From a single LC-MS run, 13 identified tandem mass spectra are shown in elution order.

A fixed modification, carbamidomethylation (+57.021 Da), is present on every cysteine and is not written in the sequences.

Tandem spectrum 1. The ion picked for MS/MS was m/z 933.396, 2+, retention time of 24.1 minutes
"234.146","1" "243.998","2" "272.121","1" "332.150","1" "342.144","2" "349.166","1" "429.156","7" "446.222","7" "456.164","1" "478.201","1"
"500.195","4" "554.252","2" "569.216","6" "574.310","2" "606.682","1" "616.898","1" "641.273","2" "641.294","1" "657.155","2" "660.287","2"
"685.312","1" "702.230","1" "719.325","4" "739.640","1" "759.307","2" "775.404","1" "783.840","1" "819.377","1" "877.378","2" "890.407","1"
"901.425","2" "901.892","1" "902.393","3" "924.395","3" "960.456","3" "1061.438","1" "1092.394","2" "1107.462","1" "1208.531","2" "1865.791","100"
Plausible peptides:
#1 [Acetyl]-ADAEASATM[Oxidation]ADEAKPDSK, near certain, 99%
PTMs: acetylation on the N-terminus and oxidation on M9
Formula: C74H120N20O34S
Identified fragments: 234.146 [y2], 349.166 [y3], 446.222 [y4], 574.310 [y5], 960.456 [y9], 554.252 [y10²⁺], 1208.531 [y11], 719.325 [y14²⁺], 783.840 [y15²⁺], 819.377 [y16²⁺], 429.156 [b4], 500.195 [b5], 759.307 [b8], 1092.394 [b11], 332.150 [y3-NH3], 569.216 [b6-H2O], 272.121 [a3], 924.395 [prec-H2O²⁺], 1865.791 [prec]

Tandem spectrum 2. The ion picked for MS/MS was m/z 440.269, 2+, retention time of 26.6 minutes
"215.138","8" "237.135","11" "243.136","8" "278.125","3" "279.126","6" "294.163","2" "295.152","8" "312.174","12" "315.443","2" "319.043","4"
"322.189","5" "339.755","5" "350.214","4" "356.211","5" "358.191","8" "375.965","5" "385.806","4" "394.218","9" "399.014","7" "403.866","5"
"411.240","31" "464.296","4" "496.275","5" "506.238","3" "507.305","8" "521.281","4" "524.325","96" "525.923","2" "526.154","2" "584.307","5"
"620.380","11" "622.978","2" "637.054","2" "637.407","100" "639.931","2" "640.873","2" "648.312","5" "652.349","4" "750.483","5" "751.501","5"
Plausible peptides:
#1 ELLLVHR, near certain, 99%
PTMs: none
Formula: C40H70N12O10
Identified fragments: 312.174 [y2], 411.240 [y3], 524.325 [y4], 637.407 [y5], 750.483 [y6], 243.136 [b2], 356.211 [b3], 294.163 [y2-H2O], 295.152 [y2-NH3], 394.218 [y3-NH3], 507.305 [y4-NH3], 620.380 [y5-NH3], 215.138 [a2], 350.214 [internal-LVH]

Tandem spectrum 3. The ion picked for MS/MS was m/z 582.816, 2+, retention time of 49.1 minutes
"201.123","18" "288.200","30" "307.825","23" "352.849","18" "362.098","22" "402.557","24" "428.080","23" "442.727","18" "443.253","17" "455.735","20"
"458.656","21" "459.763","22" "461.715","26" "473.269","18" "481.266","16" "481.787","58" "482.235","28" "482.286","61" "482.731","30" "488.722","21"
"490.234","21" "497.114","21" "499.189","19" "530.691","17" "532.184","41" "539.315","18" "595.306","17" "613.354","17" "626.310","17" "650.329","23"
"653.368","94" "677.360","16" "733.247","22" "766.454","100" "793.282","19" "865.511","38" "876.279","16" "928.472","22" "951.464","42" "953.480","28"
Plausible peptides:
#1 SDPVLHIDLR, near certain, 99%
PTMs: none
Formula: C51H85N15O16
Identified fragments: 288.200 [y2], 653.368 [y5], 766.454 [y6], 865.511 [y7], 481.787 [y8²⁺], 539.315 [y9²⁺], 473.269 [y8-NH3²⁺], 482.286 [y8²⁺ isotope]

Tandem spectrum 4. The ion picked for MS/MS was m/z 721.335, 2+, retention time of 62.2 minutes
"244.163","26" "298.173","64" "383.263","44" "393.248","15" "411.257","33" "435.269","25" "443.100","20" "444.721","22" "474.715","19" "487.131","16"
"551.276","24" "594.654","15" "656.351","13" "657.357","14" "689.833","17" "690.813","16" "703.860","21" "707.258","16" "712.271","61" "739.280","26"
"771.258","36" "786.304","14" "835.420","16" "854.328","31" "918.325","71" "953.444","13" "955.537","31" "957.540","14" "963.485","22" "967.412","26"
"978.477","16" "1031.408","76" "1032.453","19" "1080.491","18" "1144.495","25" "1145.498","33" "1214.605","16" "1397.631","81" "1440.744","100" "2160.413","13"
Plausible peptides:
#1 SPLIIFSDCDM[Oxidation]K, very likely, 90%
PTMs: oxidation on M11
Formula: C62H100N14O21S2
Identified fragments: 771.258 [y6], 918.325 [y7], 1031.408 [y8], 1144.495 [y9], 298.173 [b3], 411.257 [b4], 707.258 [y6-CH4SO], 854.328 [y7-CH4SO], 967.412 [y8-CH4SO], 1080.491 [y9-CH4SO], 393.248 [b4-H2O], 383.263 [a4], 1145.498 [y9 isotope]

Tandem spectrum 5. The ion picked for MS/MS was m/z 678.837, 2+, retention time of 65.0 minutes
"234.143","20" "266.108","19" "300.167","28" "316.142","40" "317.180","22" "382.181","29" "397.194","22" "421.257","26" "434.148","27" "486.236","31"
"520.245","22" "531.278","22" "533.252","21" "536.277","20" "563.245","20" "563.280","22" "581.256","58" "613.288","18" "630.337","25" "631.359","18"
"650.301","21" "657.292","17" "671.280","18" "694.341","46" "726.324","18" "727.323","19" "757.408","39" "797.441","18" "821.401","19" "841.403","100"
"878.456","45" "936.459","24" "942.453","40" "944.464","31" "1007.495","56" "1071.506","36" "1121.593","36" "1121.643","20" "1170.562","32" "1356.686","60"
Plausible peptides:
#1 VSVETFLEASM[Oxidation]K, near certain, 99%
PTMs: oxidation on M11
Formula: C59H97N13O21S
Identified fragments: 581.256 [y5], 694.341 [y6], 841.403 [y7], 942.453 [y8], 1170.562 [y10], 317.180 [y3-CH4SO], 563.245 [y5-H2O], 630.337 [y6-CH4SO], 878.456 [y8-CH4SO], 1007.495 [y9-CH4SO]

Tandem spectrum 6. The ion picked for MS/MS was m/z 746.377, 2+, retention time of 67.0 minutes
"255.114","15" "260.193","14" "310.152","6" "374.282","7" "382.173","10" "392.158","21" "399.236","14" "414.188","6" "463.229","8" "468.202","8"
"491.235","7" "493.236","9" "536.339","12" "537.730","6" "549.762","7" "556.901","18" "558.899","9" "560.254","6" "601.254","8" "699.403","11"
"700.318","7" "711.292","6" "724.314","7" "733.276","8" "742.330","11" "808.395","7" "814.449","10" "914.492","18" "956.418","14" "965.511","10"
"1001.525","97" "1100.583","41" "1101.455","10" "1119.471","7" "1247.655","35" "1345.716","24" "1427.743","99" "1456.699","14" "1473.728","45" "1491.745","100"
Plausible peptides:
#1 M[Oxidation]PFVSTNYYILK, near certain, 99%
PTMs: oxidation on M1
Formula: C71H106N14O19S
Identified fragments: 260.193 [y2], 536.339 [y4], 699.403 [y5], 914.492 [y7], 1001.525 [y8], 1100.583 [y9], 1247.655 [y10], 392.158 [b3], 491.235 [b4], 956.418 [b8], 1119.471 [b9], 560.254 [b5-H2O], 1101.455 [b9-H2O], 1491.745 [prec]

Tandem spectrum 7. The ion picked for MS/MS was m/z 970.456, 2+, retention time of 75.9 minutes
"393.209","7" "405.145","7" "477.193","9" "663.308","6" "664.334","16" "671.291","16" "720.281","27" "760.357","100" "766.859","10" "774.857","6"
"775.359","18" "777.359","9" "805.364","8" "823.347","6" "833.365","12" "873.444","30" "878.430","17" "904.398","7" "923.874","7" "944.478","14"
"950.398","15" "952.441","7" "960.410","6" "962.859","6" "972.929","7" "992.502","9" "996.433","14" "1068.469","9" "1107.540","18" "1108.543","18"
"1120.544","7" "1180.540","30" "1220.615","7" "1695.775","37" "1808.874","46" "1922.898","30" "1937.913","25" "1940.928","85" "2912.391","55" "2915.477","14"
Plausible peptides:
#1 VEM[Oxidation]ESQIYAIPEDIMR, very likely, 90%
PTMs: oxidation on M3
Formula: C83H134N20O29S2
Identified fragments: 663.308 [y5], 760.357 [y6], 873.444 [y7], 944.478 [y8], 1107.540 [y9], 1220.615 [y10], 720.281 [b6], 833.365 [b7], 996.433 [b8], 1180.540 [b10], 805.364 [a7], 1108.543 [y9 isotope]

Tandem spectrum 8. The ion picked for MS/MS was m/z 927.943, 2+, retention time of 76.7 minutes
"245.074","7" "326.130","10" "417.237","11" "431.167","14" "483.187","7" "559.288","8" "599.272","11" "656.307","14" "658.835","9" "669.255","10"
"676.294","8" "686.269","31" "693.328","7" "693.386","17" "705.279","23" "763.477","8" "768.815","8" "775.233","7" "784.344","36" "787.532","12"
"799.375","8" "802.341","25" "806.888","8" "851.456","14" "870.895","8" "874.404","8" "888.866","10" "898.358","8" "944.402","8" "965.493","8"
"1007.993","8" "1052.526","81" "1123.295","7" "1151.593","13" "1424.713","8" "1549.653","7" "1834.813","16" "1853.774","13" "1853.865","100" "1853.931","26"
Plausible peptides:
#1 SIDDSWVSNGTYLELR, very likely, 90%
PTMs: none
Formula: C81H123N21O29
Identified fragments: 417.237 [y3], 693.386 [y5], 851.456 [y7], 965.493 [y8], 1052.526 [y9], 1151.593 [y10], 1424.713 [y12], 686.269 [b6-H2O], 1549.653 [b14-H2O]

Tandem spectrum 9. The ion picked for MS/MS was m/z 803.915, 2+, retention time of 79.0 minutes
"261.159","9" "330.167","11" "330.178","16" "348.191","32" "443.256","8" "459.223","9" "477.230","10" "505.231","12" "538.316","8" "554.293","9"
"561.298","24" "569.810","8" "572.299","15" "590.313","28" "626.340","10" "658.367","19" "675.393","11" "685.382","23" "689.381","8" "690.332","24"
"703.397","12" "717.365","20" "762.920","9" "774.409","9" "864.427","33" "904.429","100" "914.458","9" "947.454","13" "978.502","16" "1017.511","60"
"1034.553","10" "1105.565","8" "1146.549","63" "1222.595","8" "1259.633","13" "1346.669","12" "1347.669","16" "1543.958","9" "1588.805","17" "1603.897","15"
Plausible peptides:
#1 LFSIELVDESGEIR, near certain, 99%
PTMs: none
Formula: C71H115N17O25
Identified fragments: 561.298 [y5], 690.332 [y6], 904.429 [y8], 1017.511 [y9], 1146.549 [y10], 1259.633 [y11], 1346.669 [y12], 261.159 [b2], 348.191 [b3], 590.313 [b5], 703.397 [b6], 330.178 [b3-H2O], 443.256 [b4-H2O], 572.299 [b5-H2O], 685.382 [b6-H2O], 477.230 [internal-FSIE], 1347.669 [y12 isotope]

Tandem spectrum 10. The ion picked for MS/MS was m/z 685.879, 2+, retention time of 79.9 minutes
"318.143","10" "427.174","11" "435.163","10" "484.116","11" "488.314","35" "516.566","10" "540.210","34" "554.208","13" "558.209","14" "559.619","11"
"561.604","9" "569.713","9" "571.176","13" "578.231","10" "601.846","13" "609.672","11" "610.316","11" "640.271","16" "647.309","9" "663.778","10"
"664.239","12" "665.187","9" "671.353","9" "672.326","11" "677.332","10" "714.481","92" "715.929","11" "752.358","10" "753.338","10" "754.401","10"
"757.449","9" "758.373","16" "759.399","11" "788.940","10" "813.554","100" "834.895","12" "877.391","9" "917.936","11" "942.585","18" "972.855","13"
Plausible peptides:
#1 ENGQEVLLSLIR, very likely, 90%
PTMs: none
Formula: C59H103N17O20
Identified fragments: 488.314 [y4], 714.481 [y6], 813.554 [y7], 942.585 [y8], 558.209 [b5], 752.358 [b7-H2O], 753.338 [b7-NH3]

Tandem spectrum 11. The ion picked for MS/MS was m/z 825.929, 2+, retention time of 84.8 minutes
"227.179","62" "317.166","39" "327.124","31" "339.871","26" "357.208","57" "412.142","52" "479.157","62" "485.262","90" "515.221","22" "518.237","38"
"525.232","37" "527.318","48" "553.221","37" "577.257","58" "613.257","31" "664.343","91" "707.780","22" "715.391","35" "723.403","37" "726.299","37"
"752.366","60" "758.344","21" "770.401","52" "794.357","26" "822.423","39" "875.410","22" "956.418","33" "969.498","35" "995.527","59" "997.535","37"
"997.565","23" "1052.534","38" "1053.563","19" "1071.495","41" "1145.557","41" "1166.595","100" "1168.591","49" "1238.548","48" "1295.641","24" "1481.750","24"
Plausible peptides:
#1 LLEENGLAFPFICK, very likely, 90%
PTMs: only the fixed ones
Formula: C77H119N17O21S
Identified fragments: 664.343 [y5], 995.527 [y8], 1052.534 [y9], 1166.595 [y10], 1295.641 [y11], 227.179 [b2], 485.262 [b4], 752.366 [b7-NH3], 822.423 [b8-H2O], 969.498 [b9-H2O], 518.237 [internal-PFIC]

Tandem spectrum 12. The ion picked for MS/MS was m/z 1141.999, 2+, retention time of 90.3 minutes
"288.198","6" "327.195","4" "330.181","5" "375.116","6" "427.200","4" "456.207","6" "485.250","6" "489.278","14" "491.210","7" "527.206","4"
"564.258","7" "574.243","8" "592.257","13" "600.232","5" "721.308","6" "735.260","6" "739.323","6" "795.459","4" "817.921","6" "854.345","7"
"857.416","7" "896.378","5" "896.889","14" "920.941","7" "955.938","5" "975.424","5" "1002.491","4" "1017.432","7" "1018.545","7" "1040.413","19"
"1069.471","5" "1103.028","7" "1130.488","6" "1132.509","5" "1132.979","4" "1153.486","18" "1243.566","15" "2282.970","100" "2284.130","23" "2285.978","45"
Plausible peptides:
#1 EDFVTFDYILCM[Oxidation]DESNLR, near certain, 99%
PTMs: oxidation on M12
Formula: C99H147N23O35S2
Identified fragments: 288.198 [y2], 489.278 [y4], 1040.413 [y8], 1153.486 [y9], 896.889 [y14²⁺], 491.210 [b4], 592.257 [b5], 739.323 [b6], 854.345 [b7], 1017.432 [b8], 1130.488 [b9], 1243.566 [b10], 574.243 [b5-H2O], 721.308 [b6-H2O], 564.258 [a5], 1132.979 [prec-H2O²⁺], 2282.970 [prec], 527.206 [internal-TFDY]

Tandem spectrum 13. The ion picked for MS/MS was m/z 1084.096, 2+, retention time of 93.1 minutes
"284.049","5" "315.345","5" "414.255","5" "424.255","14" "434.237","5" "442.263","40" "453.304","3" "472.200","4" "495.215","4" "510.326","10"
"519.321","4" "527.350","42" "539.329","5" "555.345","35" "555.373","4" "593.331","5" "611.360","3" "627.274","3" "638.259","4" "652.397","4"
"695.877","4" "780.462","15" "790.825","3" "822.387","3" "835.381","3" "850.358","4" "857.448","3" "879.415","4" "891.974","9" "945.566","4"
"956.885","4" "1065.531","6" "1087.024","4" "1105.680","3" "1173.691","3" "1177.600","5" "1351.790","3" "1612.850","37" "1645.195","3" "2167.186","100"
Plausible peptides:
#1 SAILGLPQPLLELNDSPVYK, very likely, 90%
PTMs: none
Formula: C100H163N23O30
Identified fragments: 593.331 [y5], 822.387 [y7], 1177.600 [y10], 1612.850 [y14], 891.974 [y16²⁺], 442.263 [b5], 555.345 [b6], 652.397 [b7], 780.462 [b8], 424.255 [b5-H2O], 527.350 [a6], 2167.186 [prec], 472.200 [internal-ELND]

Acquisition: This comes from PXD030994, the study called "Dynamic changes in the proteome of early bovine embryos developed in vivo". Sample from Bos taurus. The study follows proteome changes across preimplantation development of bovine embryos produced in vivo in superovulated, inseminated donor cows. Pools of embryos at successive stages (8-12 cell, morula, compact morula, blastocyst in these runs) were compared by label-free spectral counting, with pairwise comparisons between consecutive stages. Embryo pools lysed, reduced, alkylated and Trypsin/LysC digested with PreOmics iST kit; one embryo-equivalent (~300 ng) on Aurora C18 nanoLC column, 120 min gradient, timsTOF Pro DDA-PASEF; spectral counting quantification. Conditions of this sample: strain: Holstein (donor dams); material: pooled embryos; setting: developed in vivo; time: blastocyst. Protein digestion was performed with trypsin. MS used: timsTOF Pro.